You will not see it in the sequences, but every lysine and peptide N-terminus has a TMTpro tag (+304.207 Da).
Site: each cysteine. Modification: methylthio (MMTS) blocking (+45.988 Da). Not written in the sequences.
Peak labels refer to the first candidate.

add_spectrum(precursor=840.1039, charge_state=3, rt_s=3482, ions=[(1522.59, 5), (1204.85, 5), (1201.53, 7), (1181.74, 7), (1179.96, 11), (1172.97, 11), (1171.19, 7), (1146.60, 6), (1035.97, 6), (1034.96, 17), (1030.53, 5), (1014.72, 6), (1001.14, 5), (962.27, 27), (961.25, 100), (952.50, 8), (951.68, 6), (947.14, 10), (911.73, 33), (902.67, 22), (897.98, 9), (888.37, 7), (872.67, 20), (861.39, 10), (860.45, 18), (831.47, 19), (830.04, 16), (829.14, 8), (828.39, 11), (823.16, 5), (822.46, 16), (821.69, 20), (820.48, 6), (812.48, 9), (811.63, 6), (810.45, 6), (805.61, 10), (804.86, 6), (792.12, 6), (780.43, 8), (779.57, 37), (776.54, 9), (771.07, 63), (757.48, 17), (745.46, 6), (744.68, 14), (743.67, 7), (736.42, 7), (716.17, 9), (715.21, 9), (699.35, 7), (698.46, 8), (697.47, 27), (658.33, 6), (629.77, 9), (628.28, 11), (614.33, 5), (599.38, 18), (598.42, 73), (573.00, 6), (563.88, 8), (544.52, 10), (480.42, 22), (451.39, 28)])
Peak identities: 961.25 = b18²⁺ | 598.42 = y2 | 779.57 = b15²⁺ | 911.73 = b17²⁺ | 451.39 = y1 | 697.47 = y3 | 480.42 = b5²⁺ | 902.67 = b17-H2O²⁺ | 872.67 = y16-H2O²⁺ | 599.38 = y2 M+1 | 860.45 = y4 | 1034.96 = b19²⁺ | 757.48 = b4 | 830.04 = b16²⁺ | 628.28 = b3 | 861.39 = y4 M+1 | 544.52 = b7²⁺ | 715.21 = b13²⁺ | 629.77 = b10²⁺ | 698.46 = y3 M+1 | 1201.53 = b9 | 1146.60 = y8 | 573.00 = b8²⁺ | 658.33 = b11²⁺ | 1030.53 = b6
Shortlist: {"SVHEW[+15.9949]AGGGGGGGGATYVFK": "85%"}
Theoretical neutral mass: 2517.2898 Da
Mass error: +0.0 ppm
Cleavages seen: 16 of 19
Source protein: ALK tyrosine kinase receptor (ALK, Q9UM73)
Location: 810-829
Organism: Homo sapiens
Residues whose order the peaks leave open: S1-H3, G14-A15

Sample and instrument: Organism(s): Homo sapiens. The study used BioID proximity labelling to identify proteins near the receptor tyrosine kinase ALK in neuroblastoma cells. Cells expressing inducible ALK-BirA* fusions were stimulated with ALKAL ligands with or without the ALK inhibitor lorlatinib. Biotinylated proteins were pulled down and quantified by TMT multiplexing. Conditions of this sample: strain: neuroblastoma cell line expressing inducible ALK-BirA*; material: cells; extract: streptavidin pull-down of biotinylated proteins. Digestion: trypsin. Tandem mass spectra were obtained on Orbitrap Fusion Lumos by means of CID fragmentation. Fragment masses are of low resolution, good to about 0.5 m/z.